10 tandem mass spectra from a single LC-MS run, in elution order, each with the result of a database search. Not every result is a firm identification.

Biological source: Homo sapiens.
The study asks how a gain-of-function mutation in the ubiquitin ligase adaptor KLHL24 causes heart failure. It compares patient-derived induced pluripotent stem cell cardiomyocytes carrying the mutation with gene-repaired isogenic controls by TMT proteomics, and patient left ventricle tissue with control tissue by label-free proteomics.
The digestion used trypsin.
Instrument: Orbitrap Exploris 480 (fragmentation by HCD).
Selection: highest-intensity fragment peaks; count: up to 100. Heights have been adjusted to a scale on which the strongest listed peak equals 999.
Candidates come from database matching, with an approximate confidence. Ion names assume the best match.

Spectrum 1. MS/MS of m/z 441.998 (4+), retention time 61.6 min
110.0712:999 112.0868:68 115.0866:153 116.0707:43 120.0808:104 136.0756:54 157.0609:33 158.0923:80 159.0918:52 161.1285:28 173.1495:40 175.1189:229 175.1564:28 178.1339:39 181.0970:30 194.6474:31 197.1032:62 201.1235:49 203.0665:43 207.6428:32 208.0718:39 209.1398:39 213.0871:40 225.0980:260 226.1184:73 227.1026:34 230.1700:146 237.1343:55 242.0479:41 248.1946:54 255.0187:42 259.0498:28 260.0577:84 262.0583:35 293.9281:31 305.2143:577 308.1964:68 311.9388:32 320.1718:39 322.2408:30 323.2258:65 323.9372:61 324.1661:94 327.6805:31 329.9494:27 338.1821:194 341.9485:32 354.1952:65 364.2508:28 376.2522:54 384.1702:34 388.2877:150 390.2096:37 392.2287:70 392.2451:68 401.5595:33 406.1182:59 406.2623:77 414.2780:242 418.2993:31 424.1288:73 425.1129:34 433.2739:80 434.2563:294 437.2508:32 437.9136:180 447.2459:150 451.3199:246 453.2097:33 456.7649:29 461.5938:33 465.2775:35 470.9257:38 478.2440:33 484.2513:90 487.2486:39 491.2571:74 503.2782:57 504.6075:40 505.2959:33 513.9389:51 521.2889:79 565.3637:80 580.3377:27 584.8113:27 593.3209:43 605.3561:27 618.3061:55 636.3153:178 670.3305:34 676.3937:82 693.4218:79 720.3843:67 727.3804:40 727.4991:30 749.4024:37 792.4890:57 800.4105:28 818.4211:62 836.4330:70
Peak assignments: 110.0712 is Imm-H | 305.2143 is whole tag | 320.1718 is int(LSH-H2O) | 324.1661 is int(SHV) | 338.1821 is int(LSH) | 406.2623 is a1 | 434.2563 is b1 | 437.2508 is int(LSHV) | 451.3199 is y1 | 453.2097 is int(DLSH) | 456.7649 is y5-NH3^2 | 465.2775 is y5^2 | 478.2440 is b6-H2O^2 | 487.2486 is b6^2 | 503.2782 is b2-H2O | 521.2889 is b2 | 565.3637 is y2 | 618.3061 is b3-H2O | 636.3153 is b3 | 676.3937 is y3-NH3 | 693.4218 is y3 | 749.4024 is b4 | 792.4890 is y4 | 818.4211 is b5-H2O | 836.4330 is b5
Proposed sequence: [+304.2071]-ESDLSHVQNK[+304.2071]
Conf.: very strong
Alternatives: none
Theoretical neutral mass: 1763.9663 Da | Precursor neutral mass: 1763.963 Da | Residues the ladder does not order: none

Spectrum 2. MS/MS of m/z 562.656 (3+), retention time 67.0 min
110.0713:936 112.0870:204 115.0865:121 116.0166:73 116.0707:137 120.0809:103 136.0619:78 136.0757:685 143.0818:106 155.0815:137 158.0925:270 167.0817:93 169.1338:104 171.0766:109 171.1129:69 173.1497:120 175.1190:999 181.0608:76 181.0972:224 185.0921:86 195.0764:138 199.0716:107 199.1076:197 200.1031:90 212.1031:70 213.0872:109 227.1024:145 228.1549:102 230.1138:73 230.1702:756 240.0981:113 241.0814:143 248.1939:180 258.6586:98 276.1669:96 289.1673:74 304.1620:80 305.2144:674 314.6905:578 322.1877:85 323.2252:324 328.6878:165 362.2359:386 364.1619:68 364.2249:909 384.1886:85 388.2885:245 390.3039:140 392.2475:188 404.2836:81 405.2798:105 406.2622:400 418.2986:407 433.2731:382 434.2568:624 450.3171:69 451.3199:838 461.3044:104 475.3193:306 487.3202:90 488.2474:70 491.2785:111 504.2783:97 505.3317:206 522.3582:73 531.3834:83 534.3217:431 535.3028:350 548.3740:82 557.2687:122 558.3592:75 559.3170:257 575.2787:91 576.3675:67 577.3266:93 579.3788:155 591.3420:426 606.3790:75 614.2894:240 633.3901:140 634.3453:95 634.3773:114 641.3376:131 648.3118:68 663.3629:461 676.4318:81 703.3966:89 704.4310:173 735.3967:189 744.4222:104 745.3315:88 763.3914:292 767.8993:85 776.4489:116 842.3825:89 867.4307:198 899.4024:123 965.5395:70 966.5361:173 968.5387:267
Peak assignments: 305.2144 is whole tag | 406.2622 is b1 | 451.3199 is y1 | 534.3217 is b2 | 579.3788 is y2 | 663.3629 is b3 | 776.4489 is b4
Proposed sequence: [+304.2071]-TQELETTQK[+304.2071]
Conf.: moderate
Alternatives: none
Precursor neutral mass: 1684.946 Da

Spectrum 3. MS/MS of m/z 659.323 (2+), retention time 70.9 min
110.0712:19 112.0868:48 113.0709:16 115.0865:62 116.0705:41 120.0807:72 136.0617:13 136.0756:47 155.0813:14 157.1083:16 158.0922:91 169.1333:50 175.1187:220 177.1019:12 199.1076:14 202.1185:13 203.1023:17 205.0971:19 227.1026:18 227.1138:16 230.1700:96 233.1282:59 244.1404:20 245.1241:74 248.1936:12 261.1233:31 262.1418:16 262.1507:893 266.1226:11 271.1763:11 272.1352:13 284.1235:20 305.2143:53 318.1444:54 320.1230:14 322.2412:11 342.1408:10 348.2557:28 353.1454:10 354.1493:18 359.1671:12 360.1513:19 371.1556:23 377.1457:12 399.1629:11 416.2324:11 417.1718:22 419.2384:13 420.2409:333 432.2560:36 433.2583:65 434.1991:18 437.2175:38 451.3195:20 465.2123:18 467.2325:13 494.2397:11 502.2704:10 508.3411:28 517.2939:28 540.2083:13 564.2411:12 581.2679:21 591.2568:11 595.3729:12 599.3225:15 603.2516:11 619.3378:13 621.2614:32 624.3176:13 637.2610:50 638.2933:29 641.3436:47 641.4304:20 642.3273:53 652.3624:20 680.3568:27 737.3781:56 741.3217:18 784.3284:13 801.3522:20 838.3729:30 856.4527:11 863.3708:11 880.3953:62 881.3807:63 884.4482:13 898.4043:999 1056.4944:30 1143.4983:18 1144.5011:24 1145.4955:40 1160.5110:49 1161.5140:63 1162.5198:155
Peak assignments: 112.0868 is Imm-R-NH3 | 120.0807 is Imm-F | 136.0756 is Imm-Y | 157.1083 is y1-H2O | 158.0922 is y1-NH3 | 175.1187 is y1 | 177.1019 is int(GF-CO) | 205.0971 is int(GF) | 233.1282 is int(PY-CO) | 244.1404 is y2-H2O | 245.1241 is y2-NH3 | 261.1233 is int(PY) | 262.1507 is y2 | 305.2143 is whole tag | 318.1444 is int(PYG) | 320.1230 is int(FGD) | 359.1671 is y3-H2O | 360.1513 is y3-NH3 | 377.1457 is int(GFGD) | 417.1718 is y4-NH3 | 420.2409 is b1 | 434.1991 is y4 | 465.2123 is int(PYGF) | 517.2939 is b2 | 564.2411 is y5-NH3 | 581.2679 is y5 | 621.2614 is y6-NH3 | 637.2610 is int(PYGFGD) | 638.2933 is y6 | 652.3624 is a3 | 680.3568 is b3 | 737.3781 is b4 | 784.3284 is y7-NH3 | 801.3522 is y7 | 856.4527 is a5 | 880.3953 is y8-H2O | 881.3807 is y8-NH3 | 884.4482 is b5 | 898.4043 is y8 | 1056.4944 is b7
Proposed sequence: [+304.2071]-DPYGFGDSR
Conf.: very strong
Alternatives: none
Theoretical neutral mass: 1316.6322 Da | Precursor neutral mass: 1316.631 Da | Residues the ladder does not order: G6-D7

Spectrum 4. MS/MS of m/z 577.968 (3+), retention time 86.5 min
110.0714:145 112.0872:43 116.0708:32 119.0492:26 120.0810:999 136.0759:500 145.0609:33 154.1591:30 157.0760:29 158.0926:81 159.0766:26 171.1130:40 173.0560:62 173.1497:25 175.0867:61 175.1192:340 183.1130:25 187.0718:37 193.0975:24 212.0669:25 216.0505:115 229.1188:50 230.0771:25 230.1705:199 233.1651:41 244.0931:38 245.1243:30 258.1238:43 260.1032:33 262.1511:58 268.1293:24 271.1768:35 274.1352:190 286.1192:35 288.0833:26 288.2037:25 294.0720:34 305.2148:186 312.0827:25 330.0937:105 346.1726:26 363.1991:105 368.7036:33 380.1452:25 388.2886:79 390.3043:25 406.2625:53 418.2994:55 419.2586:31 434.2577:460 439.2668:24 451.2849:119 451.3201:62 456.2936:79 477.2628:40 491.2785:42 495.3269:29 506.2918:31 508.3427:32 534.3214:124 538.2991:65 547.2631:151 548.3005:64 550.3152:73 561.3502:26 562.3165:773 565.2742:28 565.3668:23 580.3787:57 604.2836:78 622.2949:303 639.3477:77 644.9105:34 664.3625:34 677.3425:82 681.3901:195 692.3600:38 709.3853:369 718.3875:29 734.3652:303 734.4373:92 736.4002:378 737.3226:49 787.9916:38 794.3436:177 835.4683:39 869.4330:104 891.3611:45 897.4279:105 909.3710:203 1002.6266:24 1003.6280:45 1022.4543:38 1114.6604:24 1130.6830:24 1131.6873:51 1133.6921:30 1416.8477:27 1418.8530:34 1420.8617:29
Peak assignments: 112.0872 is Imm-R-NH3 | 136.0759 is Imm-Y | 158.0926 is y1-NH3 | 175.1192 is y1 | 244.0931 is int(GGE) | 271.1768 is y2-NH3 | 288.2037 is y2 | 305.2148 is whole tag | 368.7036 is y6^2 | 406.2625 is a1 | 434.2577 is b1 | 491.2785 is b2 | 538.2991 is y4 | 548.3005 is b3 | 639.3477 is y5 | 677.3425 is b4 | 718.3875 is y6-H2O | 734.3652 is b5 | 736.4002 is y6 | 835.4683 is y7 | 869.4330 is a6 | 897.4279 is b6
Proposed sequence: [+304.2071]-EGGEGYVPTSYLR
Conf.: very strong
Alternatives: none
Theoretical neutral mass: 1730.8800 Da | Precursor neutral mass: 1730.882 Da | Residues the ladder does not order: S10-Y11

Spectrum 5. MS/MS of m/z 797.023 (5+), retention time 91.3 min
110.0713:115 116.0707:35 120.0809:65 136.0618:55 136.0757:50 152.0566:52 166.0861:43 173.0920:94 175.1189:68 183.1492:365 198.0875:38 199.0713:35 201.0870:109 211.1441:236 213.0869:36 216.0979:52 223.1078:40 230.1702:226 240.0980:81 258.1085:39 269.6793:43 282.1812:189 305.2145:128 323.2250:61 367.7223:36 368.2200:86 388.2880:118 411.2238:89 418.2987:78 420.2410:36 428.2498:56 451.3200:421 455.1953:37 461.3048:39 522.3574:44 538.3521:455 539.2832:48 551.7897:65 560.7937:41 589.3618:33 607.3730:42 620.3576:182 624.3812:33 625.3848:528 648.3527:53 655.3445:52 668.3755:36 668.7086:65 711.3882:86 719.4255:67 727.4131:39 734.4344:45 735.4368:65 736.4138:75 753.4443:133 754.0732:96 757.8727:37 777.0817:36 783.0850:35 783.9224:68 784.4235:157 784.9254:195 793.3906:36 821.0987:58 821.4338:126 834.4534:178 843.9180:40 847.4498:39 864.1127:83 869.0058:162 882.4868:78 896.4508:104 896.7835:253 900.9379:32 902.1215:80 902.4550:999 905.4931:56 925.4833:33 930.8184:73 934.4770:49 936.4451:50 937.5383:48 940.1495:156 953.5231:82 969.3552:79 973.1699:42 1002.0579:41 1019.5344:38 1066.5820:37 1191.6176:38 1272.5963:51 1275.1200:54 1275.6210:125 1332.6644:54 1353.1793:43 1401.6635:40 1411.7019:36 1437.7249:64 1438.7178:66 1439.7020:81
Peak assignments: 110.0713 is Imm-H | 173.0920 is int(TA) | 183.1492 is int(IP-CO) | 198.0875 is int(NT-H2O) | 201.0870 is int(AE) | 211.1441 is int(IP) | 216.0979 is int(NT) | 240.0980 is int(EQ-H2O) | 258.1085 is int(EQ) | 269.6793 is y2^2 | 282.1812 is int(PIA) | 305.2145 is whole tag | 368.2200 is y4-H2O^2 | 411.2238 is int(PIAE) | 418.2987 is b1 | 451.3200 is y1 | 538.3521 is y2 | 539.2832 is int(PIAEQ) | 607.3730 is y3-H2O | 620.3576 is b3 | 625.3848 is y3 | 668.3755 is b13^3 | 668.7086 is b13^3 13C | 711.3882 is b14^3 | 719.4255 is b4 | 735.4368 is y4-H2O | 736.4138 is y4-NH3 | 753.4443 is y4 | 754.0732 is b15^3 | 783.0850 is b16^3 | 821.0987 is b17^3 | 821.4338 is b17^3 13C | 834.4534 is b5 | 864.1127 is b18^3 | 869.0058 is b11^2 | 882.4868 is y5 | 902.4550 is b19^3 | 905.4931 is b6 | 925.4833 is y14^2 | 937.5383 is b12^2 | 940.1495 is b20^3 | 953.5231 is y6 | 1002.0579 is b13^2 | 1019.5344 is b7 | 1066.5820 is b14^2 | 1191.6176 is b9 | 1353.1793 is b19^2
Proposed sequence: [+304.2071]-LSDVDANTAIK[+304.2071]HEEQSNEDIPIAEQSSK[+304.2071]
Conf.: very strong
Alternatives: none
Theoretical neutral mass: 3980.0796 Da | Precursor neutral mass: 3980.079 Da | Residues the ladder does not order: S2-D3, T8-A9, I10-K11, P21-I22

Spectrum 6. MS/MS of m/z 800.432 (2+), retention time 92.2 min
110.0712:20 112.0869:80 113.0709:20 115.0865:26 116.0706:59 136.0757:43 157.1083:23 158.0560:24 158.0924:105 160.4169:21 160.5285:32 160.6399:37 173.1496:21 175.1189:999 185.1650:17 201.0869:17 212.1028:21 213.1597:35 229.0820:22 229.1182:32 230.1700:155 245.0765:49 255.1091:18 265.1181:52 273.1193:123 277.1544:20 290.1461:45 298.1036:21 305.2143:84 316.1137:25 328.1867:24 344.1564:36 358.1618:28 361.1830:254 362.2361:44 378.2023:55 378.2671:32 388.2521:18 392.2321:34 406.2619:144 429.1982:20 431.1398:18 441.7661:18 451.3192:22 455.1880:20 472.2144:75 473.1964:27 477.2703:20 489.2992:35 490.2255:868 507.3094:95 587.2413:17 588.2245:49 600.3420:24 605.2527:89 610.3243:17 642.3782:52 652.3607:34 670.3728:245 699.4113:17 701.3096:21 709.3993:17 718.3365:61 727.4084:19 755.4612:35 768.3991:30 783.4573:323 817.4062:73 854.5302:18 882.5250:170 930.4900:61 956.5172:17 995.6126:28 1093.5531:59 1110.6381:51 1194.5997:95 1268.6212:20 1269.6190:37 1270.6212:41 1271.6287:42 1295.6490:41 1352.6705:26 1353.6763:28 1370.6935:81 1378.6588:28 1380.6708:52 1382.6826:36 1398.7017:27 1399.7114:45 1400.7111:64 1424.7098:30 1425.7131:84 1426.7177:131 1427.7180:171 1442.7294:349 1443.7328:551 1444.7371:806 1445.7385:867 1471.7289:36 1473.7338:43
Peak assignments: 112.0869 is Imm-R-NH3 | 136.0757 is Imm-Y | 157.1083 is y1-H2O | 158.0924 is y1-NH3 | 175.1189 is y1 | 185.1650 is int(LV-CO) | 201.0869 is int(EA) | 213.1597 is int(LV) | 229.1182 is int(LD) | 245.0765 is int(DE) | 265.1181 is int(TY) | 273.1193 is y2-NH3 | 277.1544 is int(YL) | 290.1461 is y2 | 298.1036 is int(DEA-H2O) | 305.2143 is whole tag | 316.1137 is int(DEA) | 328.1867 is int(VLD) | 344.1564 is y3-NH3 | 358.1618 is int(LDE) | 361.1830 is y3 | 378.2023 is int(TYL) | 378.2671 is a1 | 406.2619 is b1 | 429.1982 is int(LDEA) | 431.1398 is int(DEAD) | 472.2144 is y4-H2O | 473.1964 is y4-NH3 | 477.2703 is int(TYLV) | 489.2992 is b2-H2O | 490.2255 is y4 | 507.3094 is b2 | 587.2413 is y5-H2O | 588.2245 is y5-NH3 | 605.2527 is y5 | 642.3782 is a3 | 652.3607 is b3-H2O | 670.3728 is b3 | 701.3096 is y6-NH3 | 718.3365 is y6 | 755.4612 is a4 | 783.4573 is b4 | 817.4062 is y7 | 854.5302 is a5 | 882.5250 is b5 | 930.4900 is y8 | 995.6126 is b6 | 1093.5531 is y9 | 1110.6381 is b7 | 1194.5997 is y10
Proposed sequence: [+304.2071]-TTYLVLDEADR
Conf.: very strong
Alternatives: none
Theoretical neutral mass: 1598.8476 Da | Precursor neutral mass: 1598.849 Da | Residues the ladder does not order: none

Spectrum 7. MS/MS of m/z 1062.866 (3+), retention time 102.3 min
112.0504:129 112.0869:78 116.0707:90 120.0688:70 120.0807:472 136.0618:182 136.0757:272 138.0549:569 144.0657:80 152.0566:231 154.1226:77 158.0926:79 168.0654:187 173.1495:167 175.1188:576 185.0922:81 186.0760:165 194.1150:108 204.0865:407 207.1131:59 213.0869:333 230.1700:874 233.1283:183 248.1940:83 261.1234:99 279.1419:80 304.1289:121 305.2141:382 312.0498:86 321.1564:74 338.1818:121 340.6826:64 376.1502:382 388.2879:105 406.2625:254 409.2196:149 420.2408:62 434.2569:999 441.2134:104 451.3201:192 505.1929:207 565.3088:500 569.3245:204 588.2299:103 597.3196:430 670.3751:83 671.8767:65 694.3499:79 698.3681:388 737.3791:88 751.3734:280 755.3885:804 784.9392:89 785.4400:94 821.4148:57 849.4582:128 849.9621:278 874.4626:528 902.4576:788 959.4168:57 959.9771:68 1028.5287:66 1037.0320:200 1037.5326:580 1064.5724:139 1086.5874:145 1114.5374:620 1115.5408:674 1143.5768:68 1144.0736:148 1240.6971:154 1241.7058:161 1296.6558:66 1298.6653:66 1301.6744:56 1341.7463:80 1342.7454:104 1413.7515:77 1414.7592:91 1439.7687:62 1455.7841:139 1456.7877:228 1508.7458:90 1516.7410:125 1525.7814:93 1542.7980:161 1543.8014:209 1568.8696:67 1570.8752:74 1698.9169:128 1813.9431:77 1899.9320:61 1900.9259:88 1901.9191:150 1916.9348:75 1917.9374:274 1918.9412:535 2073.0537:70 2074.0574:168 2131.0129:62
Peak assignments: 112.0869 is Imm-R-NH3 | 120.0807 is Imm-F | 136.0757 is Imm-Y | 158.0926 is y1-NH3 | 175.1188 is y1 | 185.0922 is int(PD-CO) | 213.0869 is int(PD) | 233.1283 is int(PY-CO) | 261.1234 is int(PY) | 305.2141 is whole tag | 321.1564 is y2-NH3 | 338.1818 is y2 | 376.1502 is int(DPY) | 406.2625 is a1 | 409.2196 is y3 | 434.2569 is b1 | 505.1929 is int(PYDE) | 565.3088 is y5 | 569.3245 is a2 | 588.2299 is int(PDPYD) | 597.3196 is b2 | 670.3751 is a3 | 694.3499 is y6 | 698.3681 is b3 | 737.3791 is b4-H2O | 751.3734 is y7 | 755.3885 is b4 | 784.9392 is y12^2 | 785.4400 is y12^2 13C | 849.4582 is y13^2 | 874.4626 is a5 | 902.4576 is b5 | 1037.0320 is y16^2 | 1114.5374 is b7 | 1115.5408 is b7 13C | 1240.6971 is y9 | 1241.7058 is y9 13C | 1341.7463 is y10 | 1342.7454 is y10 13C | 1455.7841 is y11 | 1456.7877 is y11 13C | 1568.8696 is y12 | 2073.0537 is y16 | 2074.0574 is y16 13C
Proposed sequence: [+304.2071]-EYTGFPDPYDELNTGK[+304.2071]GEGVAYR
Conf.: very strong
Alternatives: none
Theoretical neutral mass: 3185.5803 Da | Precursor neutral mass: 3185.576 Da | Residues the ladder does not order: P6-D7, P8-D10, G15-K16, G19-V20

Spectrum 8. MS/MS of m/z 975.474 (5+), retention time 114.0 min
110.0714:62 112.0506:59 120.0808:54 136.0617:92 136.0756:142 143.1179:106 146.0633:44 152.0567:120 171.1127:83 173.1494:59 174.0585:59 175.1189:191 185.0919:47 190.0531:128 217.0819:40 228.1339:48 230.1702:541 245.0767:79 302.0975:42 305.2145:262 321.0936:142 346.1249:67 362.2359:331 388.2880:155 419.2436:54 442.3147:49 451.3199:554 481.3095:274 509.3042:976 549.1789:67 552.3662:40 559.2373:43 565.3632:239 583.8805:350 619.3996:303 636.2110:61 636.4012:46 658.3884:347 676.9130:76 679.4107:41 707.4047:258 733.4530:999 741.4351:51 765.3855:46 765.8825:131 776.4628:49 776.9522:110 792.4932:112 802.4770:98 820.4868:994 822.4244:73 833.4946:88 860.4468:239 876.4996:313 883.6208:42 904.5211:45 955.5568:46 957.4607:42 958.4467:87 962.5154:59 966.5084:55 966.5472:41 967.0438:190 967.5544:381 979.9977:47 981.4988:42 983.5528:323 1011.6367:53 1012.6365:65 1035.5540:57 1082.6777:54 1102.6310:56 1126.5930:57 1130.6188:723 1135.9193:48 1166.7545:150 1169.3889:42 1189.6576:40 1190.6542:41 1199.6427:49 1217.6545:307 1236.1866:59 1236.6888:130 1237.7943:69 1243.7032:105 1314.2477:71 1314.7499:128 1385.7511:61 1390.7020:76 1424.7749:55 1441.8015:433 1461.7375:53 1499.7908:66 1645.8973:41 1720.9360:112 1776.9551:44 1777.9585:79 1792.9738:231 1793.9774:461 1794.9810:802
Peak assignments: 136.0756 is Imm-Y | 190.0531 is b1 | 305.2145 is whole tag | 321.0936 is b2 | 442.3147 is y2^2 | 451.3199 is y1 | 549.1789 is b4 | 583.8805 is y4^2 | 619.3996 is y5^2 | 636.2110 is b5 | 676.9130 is y6^2 | 741.4351 is y7^2 | 776.9522 is y8^2 | 833.4946 is y9^2 | 876.4996 is y15^3 | 883.6208 is y2 | 1166.7545 is y4 | 1169.3889 is b11-NH3 | 1237.7943 is y5 | 1314.2477 is y15^2 | 1314.7499 is y15^2 13C
Proposed sequence: [+42.0106]-M[+15.9949]MNNSGYSDAGLGLGDETDEMPSTEK[+304.2071]DLAEDAPWK[+304.2071]K[+304.2071]
Conf.: weak
Alternatives: [+42.0106]-MM[+15.9949]NNSGYSDAGLGLGDETDEMPSTEK[+304.2071]DLAEDAPWK[+304.2071]K[+304.2071] (weak)
Too few site-determining ions to place the modification firmly.
Precursor neutral mass: 4872.334 Da
Likely interfering peptide: [+304.2071]-GFPTIYFSPANK[+304.2071], charge 2, m/z 975.55; its peaks: 509.3042 is b2 | 565.3632 is y2 | 636.4012 is y3 | 707.4047 is b4 | 733.4530 is y4 | 820.4868 is b5 | 967.5544 is y6 | 983.5528 is b6 | 1130.6188 is b7 | 1217.6545 is b8 | 1243.7032 is y8 | 1385.7511 is b10 | 1441.8015 is y10 | 1499.7908 is b11

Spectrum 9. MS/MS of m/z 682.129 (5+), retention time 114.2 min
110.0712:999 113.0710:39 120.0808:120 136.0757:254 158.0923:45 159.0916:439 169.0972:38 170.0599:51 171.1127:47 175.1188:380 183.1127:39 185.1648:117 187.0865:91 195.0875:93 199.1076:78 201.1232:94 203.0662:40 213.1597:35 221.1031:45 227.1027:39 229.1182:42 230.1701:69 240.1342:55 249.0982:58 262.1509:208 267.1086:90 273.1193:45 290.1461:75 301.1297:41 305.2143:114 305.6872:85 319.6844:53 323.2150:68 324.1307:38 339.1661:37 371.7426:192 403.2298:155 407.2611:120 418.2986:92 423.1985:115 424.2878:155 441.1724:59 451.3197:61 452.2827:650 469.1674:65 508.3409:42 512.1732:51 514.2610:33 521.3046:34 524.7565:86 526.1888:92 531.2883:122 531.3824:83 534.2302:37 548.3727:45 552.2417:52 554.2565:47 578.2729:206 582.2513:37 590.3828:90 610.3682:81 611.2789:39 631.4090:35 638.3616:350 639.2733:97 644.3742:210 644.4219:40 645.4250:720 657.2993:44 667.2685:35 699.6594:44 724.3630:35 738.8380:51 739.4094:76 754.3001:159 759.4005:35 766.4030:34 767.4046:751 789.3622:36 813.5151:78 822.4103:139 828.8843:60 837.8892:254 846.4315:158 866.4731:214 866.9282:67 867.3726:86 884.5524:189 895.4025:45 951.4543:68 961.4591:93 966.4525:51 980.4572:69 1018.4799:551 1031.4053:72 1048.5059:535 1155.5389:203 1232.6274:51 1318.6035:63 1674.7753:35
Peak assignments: 110.0712 is Imm-H | 120.0808 is Imm-F | 136.0757 is Imm-Y | 158.0923 is y1-NH3 | 159.0916 is Imm-W | 171.1127 is int(GI) | 175.1188 is y1 | 183.1127 is int(IS-H2O) | 185.1648 is int(VI-CO) | 195.0875 is int(HG) | 199.1076 is int(PT) | 201.1232 is int(IS) | 203.0662 is int(SD) | 213.1597 is int(VI) | 229.1182 is int(EV) | 249.0982 is int(EH-H2O) | 267.1086 is int(EH) | 273.1193 is y2-NH3 | 290.1461 is y2 | 301.1297 is int(YH) | 305.2143 is whole tag | 324.1307 is int(EHG) | 403.2298 is y3 | 423.1985 is int(HGID) | 424.2878 is a1 | 452.2827 is b1 | 469.1674 is int(SDEH) | 514.2610 is y4-NH3 | 531.2883 is y4 | 578.2729 is y10^2 | 610.3682 is a2 | 638.3616 is b2 | 644.3742 is y5 | 657.2993 is int(PTGTYH) | 699.6594 is y19^3 | 724.3630 is b9^2 | 738.8380 is y13^2 | 739.4094 is a3 | 759.4005 is y6 | 767.4046 is b3 | 789.3622 is y14^2 | 828.8843 is y15-H2O^2 | 837.8892 is y15^2 | 846.4315 is y7 | 866.4731 is b4 | 866.9282 is b12^2 | 895.4025 is y16^2 | 961.4591 is y8 | 980.4572 is y18^2 | 1018.4799 is y9 | 1155.5389 is y10 | 1318.6035 is y11 | 1674.7753 is y15
Proposed sequence: [+304.2071]-FWEVISDEHGIDPTGTYHGDSDLQLDR
Conf.: very strong
Alternatives: none
Theoretical neutral mass: 3405.6074 Da | Precursor neutral mass: 3405.609 Da | Residues the ladder does not order: I5-E8, G10-I11, G15-T16
Likely interfering peptide: [+304.2071]-ILNPAAIPEGQFIDSR, charge 3, m/z 682.38; its peaks: 262.1509 is y2 | 531.3824 is b2 | 645.4250 is b3 | 813.5151 is b5 | 822.4103 is y7 | 884.5524 is b6 | 951.4543 is y8 | 1048.5059 is y9 | 1232.6274 is y11

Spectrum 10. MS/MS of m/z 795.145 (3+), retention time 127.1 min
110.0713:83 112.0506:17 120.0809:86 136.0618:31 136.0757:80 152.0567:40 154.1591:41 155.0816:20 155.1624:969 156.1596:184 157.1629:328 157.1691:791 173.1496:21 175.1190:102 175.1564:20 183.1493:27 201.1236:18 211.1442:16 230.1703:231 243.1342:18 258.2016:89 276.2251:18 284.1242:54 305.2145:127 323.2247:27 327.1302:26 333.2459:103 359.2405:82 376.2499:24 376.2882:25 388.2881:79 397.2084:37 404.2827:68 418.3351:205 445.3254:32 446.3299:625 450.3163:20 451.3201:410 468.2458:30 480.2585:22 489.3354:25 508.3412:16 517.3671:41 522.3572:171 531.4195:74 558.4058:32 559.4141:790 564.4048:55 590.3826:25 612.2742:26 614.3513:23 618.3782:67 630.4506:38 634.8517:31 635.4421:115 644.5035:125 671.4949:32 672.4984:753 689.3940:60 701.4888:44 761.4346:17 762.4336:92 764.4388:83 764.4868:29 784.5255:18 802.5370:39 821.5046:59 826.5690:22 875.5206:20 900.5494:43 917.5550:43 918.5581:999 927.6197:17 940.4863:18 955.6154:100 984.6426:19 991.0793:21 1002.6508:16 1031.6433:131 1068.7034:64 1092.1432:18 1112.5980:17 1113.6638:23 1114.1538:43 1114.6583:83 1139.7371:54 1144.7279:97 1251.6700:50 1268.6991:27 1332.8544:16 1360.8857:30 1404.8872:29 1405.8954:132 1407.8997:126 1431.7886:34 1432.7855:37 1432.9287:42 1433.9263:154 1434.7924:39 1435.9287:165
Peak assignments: 175.1190 is y1 | 305.2145 is whole tag | 359.2405 is y3 | 376.2882 is a1 | 404.2827 is b1 | 517.3671 is b2 | 630.4506 is b3 | 634.8517 is y11^2 | 701.4888 is b4 | 784.5255 is b5-H2O | 802.5370 is b5 | 940.4863 is y8-NH3 | 984.6426 is b7-H2O | 1002.6508 is b7 | 1251.6700 is y11-NH3 | 1268.6991 is y11
Proposed sequence: [+304.2071]-VLLATLSIPITPERTDIAR
Conf.: strong
Alternatives: none
Theoretical neutral mass: 2382.4171 Da | Precursor neutral mass: 2382.413 Da | Residues the ladder does not order: L6-S7, P9-D16, I17-A18